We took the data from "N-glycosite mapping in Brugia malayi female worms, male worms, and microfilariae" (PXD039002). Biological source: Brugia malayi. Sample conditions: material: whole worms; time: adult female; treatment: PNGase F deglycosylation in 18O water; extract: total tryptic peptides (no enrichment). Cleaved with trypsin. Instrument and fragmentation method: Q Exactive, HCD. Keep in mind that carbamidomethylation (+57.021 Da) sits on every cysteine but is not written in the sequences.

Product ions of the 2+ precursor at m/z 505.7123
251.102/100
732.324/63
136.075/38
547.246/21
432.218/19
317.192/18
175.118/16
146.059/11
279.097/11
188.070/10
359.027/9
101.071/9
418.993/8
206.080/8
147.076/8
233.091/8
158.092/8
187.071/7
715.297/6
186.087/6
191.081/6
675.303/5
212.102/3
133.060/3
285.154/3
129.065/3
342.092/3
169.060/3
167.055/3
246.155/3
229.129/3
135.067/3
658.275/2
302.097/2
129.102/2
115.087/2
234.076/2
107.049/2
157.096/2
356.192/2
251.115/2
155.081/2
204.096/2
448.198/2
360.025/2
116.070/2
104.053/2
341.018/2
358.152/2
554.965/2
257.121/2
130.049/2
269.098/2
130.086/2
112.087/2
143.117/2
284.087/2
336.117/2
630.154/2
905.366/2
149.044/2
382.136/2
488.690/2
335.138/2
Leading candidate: DYGQDDAAR
P(correct): 99%
Modifications: none; Monoisotopic mass: 1009.4101 Da; Precursor mass error: -0.1 ppm; Intensity explained: 71%; Backbone bonds with an ion: 8 of 8; Source protein: 40S ribosomal protein S12 (bma-rps-12, A0A0J9XLT0); Position in protein: 127-135; Species: Brugia malayi; Order not shown by the fragments: none
Annotation:
175.118  y_1+
246.155  y_2+
317.192  y_3+
432.218  y_4+
547.246  y_5+
675.303  y_6+
732.324  y_7+
448.198  y_8++
279.097  b_2+
336.117  b_3+
158.092  y_1-NH3+
229.129  y_2-NH3+
658.275  y_6-NH3+
715.297  y_7-NH3+
358.152  y_7-NH3++
251.102  a_2+
186.087  internal GQ
187.071  internal DA
302.097  internal DDA
101.071  imm Q
112.087  imm R-NH3
136.075  imm Y